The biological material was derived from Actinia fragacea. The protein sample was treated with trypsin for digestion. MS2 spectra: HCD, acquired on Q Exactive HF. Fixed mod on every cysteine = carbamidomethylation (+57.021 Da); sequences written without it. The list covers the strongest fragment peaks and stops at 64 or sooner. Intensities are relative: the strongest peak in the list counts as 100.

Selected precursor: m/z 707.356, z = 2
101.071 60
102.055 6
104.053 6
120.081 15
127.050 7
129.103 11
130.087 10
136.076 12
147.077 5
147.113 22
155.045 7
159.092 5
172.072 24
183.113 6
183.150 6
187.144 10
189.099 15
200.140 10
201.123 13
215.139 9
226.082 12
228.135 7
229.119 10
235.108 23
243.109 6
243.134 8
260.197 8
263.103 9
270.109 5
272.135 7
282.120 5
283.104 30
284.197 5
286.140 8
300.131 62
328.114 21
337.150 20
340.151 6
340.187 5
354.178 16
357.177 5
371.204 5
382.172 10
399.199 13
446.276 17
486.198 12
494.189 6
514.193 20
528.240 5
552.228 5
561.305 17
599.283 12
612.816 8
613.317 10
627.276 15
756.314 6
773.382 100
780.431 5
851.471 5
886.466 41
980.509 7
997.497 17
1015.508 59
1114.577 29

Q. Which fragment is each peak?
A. [(101.071, "imm(Q)"), (102.055, "imm(E)"), (129.103, "y(1)-H2O"), (130.087, "y(1)-NH3"), (147.113, "y(1)"), (155.045, "b(2)-NH3"), (159.092, "imm(W)"), (172.072, "b(2)"), (200.140, "int QV-CO"), (201.123, "int VE-CO"), (215.139, "int EL-CO"), (228.135, "int QV"), (229.119, "int VE"), (243.109, "int NQ"), (243.134, "int EL"), (260.197, "y(2)"), (272.135, "a(3)"), (282.120, "b(3)-H2O"), (283.104, "b(3)-NH3"), (300.131, "b(3)"), (328.114, "int PDD"), (340.187, "int ELP"), (357.177, "int QVE"), (371.204, "a(4)"), (382.172, "b(4)-NH3"), (399.199, "b(4)"), (446.276, "y(3)"), (514.193, "int PDDW"), (528.240, "b(5)"), (561.305, "y(4)"), (612.816, "y(10)-H2O++"), (613.317, "y(10)-H2O++ isotope"), (627.276, "int PDDWL"), (773.382, "y(6)"), (886.466, "y(7)"), (997.497, "y(8)-H2O"), (1015.508, "y(8)"), (1114.577, "y(9)")]

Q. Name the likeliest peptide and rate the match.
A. GNQVELPDDWLK [0.99]

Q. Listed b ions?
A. b2, b3, b4 and b5.

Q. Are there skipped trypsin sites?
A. No, none.

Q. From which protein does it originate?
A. Alpha-1,4 glucan phosphorylase (LOC116296092, A0A6P8HU41, Actinia tenebrosa), residues 176 to 187.

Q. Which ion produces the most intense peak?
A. m/z 773.382 corresponds to y(6), i.e. the last 6 residues (PDDWLK), charge 1+.